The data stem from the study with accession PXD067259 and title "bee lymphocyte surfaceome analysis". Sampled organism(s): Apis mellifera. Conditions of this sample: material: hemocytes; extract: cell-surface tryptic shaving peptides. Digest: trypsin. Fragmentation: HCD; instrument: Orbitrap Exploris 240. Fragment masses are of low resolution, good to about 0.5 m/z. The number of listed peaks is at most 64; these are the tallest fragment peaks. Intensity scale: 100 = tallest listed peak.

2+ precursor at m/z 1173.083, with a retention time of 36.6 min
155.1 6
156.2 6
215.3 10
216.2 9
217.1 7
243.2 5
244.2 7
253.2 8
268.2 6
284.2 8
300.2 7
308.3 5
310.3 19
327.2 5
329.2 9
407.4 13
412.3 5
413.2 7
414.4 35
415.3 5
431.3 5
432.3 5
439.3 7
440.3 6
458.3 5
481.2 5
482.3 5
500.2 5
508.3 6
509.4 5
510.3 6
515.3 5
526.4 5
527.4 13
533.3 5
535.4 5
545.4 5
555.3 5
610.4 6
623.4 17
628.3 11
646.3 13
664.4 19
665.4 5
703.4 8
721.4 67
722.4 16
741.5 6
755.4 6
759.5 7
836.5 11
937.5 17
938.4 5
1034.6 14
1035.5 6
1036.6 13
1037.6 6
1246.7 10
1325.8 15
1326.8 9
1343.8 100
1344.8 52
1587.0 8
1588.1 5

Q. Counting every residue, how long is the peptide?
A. 24 residues in total.

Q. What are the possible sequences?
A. LTSESQISGVPPIVTDGPGAEGPH
Estimated probability: 0.99

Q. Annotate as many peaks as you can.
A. 215.3 -> b2, 253.2 -> y2, 284.2 -> b3-H2O, 310.3 -> y3, 413.2 -> b4-H2O, 431.3 -> b4, 439.3 -> y4, 500.2 -> b5-H2O, 510.3 -> y5, 628.3 -> b6-H2O, 646.3 -> b6, 664.4 -> y7, 665.4 -> y7 13C, 703.4 -> y8-H2O, 721.4 -> y8, 722.4 -> y8 13C, 741.5 -> b7-H2O, 759.5 -> b7, 836.5 -> y9, 937.5 -> y10, 938.4 -> y10 13C, 1036.6 -> y11, 1037.6 -> y11 13C, 1246.7 -> y13, 1325.8 -> y14-H2O, 1326.8 -> y14-H2O 13C, 1343.8 -> y14, 1344.8 -> y14 13C, 1587.0 -> y17, 1588.1 -> y17 13C

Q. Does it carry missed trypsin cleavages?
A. No site was missed.

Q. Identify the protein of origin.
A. Chitinase-like protein EN03 isoform X1 (LOC413324, A0A7M7IRR6), residues 316 to 339.

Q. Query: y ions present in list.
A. y2, y3, y4, y5, y7, y8, y9, y10, y11, y13, y14 and y17.

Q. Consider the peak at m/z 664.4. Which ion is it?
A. The peak at m/z 664.4 comes from y7, that is, the last 7 residues (PGAEGPH), charge 1+.